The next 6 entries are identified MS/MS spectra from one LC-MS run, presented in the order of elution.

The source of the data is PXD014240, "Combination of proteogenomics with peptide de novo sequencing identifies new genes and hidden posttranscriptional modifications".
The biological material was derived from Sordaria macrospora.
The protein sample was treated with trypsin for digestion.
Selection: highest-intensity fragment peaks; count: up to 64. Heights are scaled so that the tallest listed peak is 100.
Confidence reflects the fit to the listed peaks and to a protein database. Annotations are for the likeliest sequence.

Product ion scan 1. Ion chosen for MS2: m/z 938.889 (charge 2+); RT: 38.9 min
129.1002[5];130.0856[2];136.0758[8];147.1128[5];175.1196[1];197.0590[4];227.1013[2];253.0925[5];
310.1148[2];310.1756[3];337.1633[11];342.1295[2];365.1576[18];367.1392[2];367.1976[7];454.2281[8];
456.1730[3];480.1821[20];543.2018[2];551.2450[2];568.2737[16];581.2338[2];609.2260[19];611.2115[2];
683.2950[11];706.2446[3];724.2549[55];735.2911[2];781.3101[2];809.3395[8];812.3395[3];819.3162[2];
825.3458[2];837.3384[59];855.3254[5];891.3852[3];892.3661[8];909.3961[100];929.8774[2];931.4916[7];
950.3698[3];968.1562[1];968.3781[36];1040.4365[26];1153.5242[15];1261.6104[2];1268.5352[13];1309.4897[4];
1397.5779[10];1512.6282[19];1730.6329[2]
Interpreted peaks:
130.0856: y1-NH3
136.0758: imm(Y)
147.1128: y1
227.1013: int. PE
253.0925: int. HD
310.1148: int. GHD
310.1756: y2
337.1633: a4
342.1295: int. PED
365.1576: b4
367.1392: int. GGHD
367.1976: y3
454.2281: y4
456.1730: int. PEDN
480.1821: b5
543.2018: int. PEDNS
551.2450: y5-NH3
568.2737: y5
581.2338: a6
609.2260: b6
683.2950: y6
706.2446: b7-H2O
724.2549: b7
809.3395: a8
812.3395: y7
819.3162: b8-H2O
825.3458: y14^2
837.3384: b8
891.3852: y8-H2O
892.3661: y8-NH3
909.3961: y8
929.8774: p-H2O^2
950.3698: b9-H2O
968.3781: b9
1040.4365: y9
1153.5242: y10
1268.5352: y11
1309.4897: b12
1397.5779: y12
1512.6282: y13
1730.6329: b16
Interpretation: (ac)-AGGHDEDLMPEDNSGYK, 99%
Explained intensity: 95% | Bond coverage: 14 of 16

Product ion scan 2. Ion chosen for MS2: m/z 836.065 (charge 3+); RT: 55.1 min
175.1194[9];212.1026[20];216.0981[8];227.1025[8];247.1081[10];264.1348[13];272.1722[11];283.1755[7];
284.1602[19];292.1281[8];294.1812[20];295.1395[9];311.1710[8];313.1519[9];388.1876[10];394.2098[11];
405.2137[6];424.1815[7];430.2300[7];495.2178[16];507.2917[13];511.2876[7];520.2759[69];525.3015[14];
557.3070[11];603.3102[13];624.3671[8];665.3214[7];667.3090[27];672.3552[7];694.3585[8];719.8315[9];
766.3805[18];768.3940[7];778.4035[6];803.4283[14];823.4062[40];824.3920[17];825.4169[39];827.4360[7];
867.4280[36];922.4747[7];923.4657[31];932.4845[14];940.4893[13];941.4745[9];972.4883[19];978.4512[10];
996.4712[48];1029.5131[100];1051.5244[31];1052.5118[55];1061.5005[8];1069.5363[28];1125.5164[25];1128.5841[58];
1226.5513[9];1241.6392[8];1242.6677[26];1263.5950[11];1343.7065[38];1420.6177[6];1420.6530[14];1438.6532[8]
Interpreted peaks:
212.1026: int. PN
216.0981: int. NT
227.1025: int. EP
264.1348: a2
292.1281: b2
294.1812: y2
295.1395: int. PNT-H2O
313.1519: int. PNT
388.1876: b3-NH3
405.2137: b3
495.2178: int. HEVE
520.2759: y4
557.3070: b5-H2O
603.3102: y5-CH4SO
667.3090: y5
766.3805: y6
803.4283: y7-CH4SO
823.4062: b7-H2O
824.3920: b7-NH3
867.4280: y7
922.4747: b8-H2O
923.4657: b8-NH3
940.4893: b8
978.4512: y8-H2O
996.4712: y8
1051.5244: b9-H2O
1052.5118: b9-NH3
1069.5363: b9
1125.5164: y9
1226.5513: y10
1263.5950: b11-NH3
1420.6177: y12-NH3
Interpretation: QYLAVHEVEPNTEETVM(ox)PEFK, 99%
Explained intensity: 55% | Bond coverage: 12 of 20

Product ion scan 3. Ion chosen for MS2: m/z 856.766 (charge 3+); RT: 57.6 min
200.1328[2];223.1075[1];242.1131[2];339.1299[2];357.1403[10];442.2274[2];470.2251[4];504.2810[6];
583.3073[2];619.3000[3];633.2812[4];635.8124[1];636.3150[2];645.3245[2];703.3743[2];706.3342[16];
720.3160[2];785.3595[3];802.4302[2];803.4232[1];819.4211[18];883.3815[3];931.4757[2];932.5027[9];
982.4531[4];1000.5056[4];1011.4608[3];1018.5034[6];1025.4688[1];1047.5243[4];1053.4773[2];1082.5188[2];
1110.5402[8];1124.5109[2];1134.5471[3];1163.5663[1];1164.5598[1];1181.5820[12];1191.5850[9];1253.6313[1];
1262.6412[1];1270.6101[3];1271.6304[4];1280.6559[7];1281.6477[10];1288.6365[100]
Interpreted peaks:
242.1131: int. PGS
357.1403: int. PGSD
470.2251: int. PGSDI
504.2810: y5
583.3073: int. PGSDIL
619.3000: y6
633.2812: int. PGSYVE
635.8124: y13-H2O^2
636.3150: y13-NH3^2
703.3743: b7
706.3342: y7
802.4302: b8
819.4211: y8
931.4757: b9
932.5027: y9
1000.5056: b10-H2O
1018.5034: b10
1047.5243: y10
1134.5471: y11
1163.5663: b11-H2O
1164.5598: b11-NH3
1181.5820: b11
1191.5850: y12
1262.6412: b12-H2O
1270.6101: y13-H2O
1271.6304: y13-NH3
1280.6559: b12
1288.6365: y13
Interpretation: VAKPGSYVESYVPGSDILSDNGSVK, 99%
Explained intensity: 82% | Bond coverage: 14 of 24

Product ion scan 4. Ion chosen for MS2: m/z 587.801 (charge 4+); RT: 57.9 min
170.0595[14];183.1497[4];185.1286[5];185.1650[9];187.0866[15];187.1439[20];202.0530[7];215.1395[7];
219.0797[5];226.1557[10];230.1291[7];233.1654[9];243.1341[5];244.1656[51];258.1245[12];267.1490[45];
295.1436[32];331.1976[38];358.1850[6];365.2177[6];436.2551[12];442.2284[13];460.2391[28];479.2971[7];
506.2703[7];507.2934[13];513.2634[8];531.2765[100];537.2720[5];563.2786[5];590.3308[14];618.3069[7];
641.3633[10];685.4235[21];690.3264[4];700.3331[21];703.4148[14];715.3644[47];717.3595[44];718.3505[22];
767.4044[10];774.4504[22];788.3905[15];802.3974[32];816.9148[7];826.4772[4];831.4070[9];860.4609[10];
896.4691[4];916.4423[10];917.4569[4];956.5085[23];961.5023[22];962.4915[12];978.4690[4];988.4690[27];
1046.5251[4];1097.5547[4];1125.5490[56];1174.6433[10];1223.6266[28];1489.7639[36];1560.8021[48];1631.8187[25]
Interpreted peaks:
215.1395: int. IE-CO
226.1557: y2-H2O
230.1291: int. AW-CO
243.1341: int. IE
244.1656: y2
258.1245: int. AW
267.1490: a2
295.1436: b2
331.1976: y3
365.2177: int. PPIG
436.2551: int. PPIGA
442.2284: y4-H2O
460.2391: y4
506.2703: y10-H2O^2
507.2934: int. PPIGAA
513.2634: y5-H2O
531.2765: y5
537.2720: b4
563.2786: b9^2
700.3331: y6-NH3
717.3595: y6
788.3905: y7
916.4423: y9
988.4690: b8
1097.5547: a9
1125.5490: b9
1223.6266: y12
1489.7639: b13
1560.8021: b14
1631.8187: b15
Interpretation: FFIEQVSHHPPIGAAWAESPK, 99%
Explained intensity: 63% | Bond coverage: 12 of 20
Looks chimeric with: NKVTFIAWSPDDAGIK, charge 3, m/z 587.98; its peaks: b5 590.3308, y6 618.3069, b6 703.4148, y7 715.3644, b7 774.4504, y8 802.3974

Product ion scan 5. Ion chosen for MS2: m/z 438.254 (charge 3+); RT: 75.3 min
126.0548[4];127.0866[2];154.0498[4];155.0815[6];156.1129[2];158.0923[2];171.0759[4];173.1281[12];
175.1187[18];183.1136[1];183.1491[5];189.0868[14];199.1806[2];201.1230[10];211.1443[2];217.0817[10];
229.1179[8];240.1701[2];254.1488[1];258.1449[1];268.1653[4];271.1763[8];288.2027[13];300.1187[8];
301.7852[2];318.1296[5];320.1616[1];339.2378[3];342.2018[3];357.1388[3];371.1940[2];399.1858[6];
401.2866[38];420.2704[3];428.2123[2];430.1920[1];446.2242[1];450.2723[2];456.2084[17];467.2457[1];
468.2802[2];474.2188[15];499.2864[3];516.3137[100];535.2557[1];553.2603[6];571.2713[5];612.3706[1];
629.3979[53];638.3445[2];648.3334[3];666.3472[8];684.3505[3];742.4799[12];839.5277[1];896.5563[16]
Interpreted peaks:
127.0866: int. GP-CO
155.0815: int. GP
158.0923: y1-NH3
173.1281: int. TV-CO
175.1187: y1
183.1136: int. TV-H2O
183.1491: int. PL-CO
189.0868: a2
201.1230: int. TV
211.1443: int. PL
217.0817: b2
229.1179: int. ID
254.1488: int. VGP
258.1449: int. TVG
268.1653: int. GPL
271.1763: y2-NH3
288.2027: y2
300.1187: b3-H2O
318.1296: b3
342.2018: int. LID
399.1858: b4-H2O
401.2866: y3
420.2704: y7^2
446.2242: a5
456.2084: b5-H2O
474.2188: b5
499.2864: y4-NH3
516.3137: y4
553.2603: b6-H2O
571.2713: b6
612.3706: y5-NH3
629.3979: y5
666.3472: b7-H2O
684.3505: b7
742.4799: y6
839.5277: y7
896.5563: y8
Interpretation: SETVGPLIDILR, 99%
Explained intensity: 91% | Bond coverage: 10 of 11

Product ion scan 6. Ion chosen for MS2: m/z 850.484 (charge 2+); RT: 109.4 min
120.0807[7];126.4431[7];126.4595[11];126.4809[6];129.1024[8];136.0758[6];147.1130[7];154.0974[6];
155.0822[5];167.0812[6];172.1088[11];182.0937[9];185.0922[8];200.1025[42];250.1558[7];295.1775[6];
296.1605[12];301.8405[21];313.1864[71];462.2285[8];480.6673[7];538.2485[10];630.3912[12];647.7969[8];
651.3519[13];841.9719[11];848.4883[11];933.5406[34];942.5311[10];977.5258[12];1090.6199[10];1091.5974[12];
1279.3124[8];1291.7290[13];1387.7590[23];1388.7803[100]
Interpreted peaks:
120.0807: imm(F)
129.1024: y1-H2O
147.1130: y1
167.0812: int. PS-H2O
172.1088: a2
182.0937: b2-H2O
185.0922: int. PS
200.1025: b2
295.1775: b3-H2O
296.1605: b3-NH3
313.1864: b3
630.3912: y6
841.9719: p-NH3^2
848.4883: y8
977.5258: y9
1090.6199: y10
1387.7590: y13
Interpretation: QALPSLLEFAAILGEK, 90%
Explained intensity: 48% | Bond coverage: 7 of 15